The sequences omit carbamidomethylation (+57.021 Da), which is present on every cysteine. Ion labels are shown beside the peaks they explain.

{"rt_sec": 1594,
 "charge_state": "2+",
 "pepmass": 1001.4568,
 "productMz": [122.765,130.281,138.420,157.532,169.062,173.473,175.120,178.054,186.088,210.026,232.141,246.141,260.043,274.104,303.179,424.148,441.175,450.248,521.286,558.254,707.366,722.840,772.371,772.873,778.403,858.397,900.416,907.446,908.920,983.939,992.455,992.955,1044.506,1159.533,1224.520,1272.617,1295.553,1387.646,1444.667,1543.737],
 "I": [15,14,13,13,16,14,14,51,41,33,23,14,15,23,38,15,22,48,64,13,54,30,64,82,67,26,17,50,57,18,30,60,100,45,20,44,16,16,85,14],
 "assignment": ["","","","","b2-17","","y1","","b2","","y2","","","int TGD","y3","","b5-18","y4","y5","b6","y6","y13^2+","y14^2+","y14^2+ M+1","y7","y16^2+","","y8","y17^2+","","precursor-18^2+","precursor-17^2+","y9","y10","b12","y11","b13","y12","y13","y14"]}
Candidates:
  GQTGDVGDLDHEAWAFAGR | almost certain
Elemental formula: C86H124N26O30 | Matched intensity: 83% | Cleavages seen: 16 of 18 | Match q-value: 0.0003 | Observed mass: 2000.899 Da | Termini: one end was not made by the enzyme | Order not shown by the fragments: G1-Q2, G4-D5

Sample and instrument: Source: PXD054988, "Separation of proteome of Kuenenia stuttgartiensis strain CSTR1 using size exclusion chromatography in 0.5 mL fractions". Sample: Candidatus Kuenenia stuttgartensis. Sample conditions: run type: fraction series; strain: CSTR1; material: cell extract; extract: size exclusion fraction F4 (0.5 mL); fraction: F4. The proteins had been digested by trypsin. Instrument: Orbitrap Fusion (fragmentation by HCD).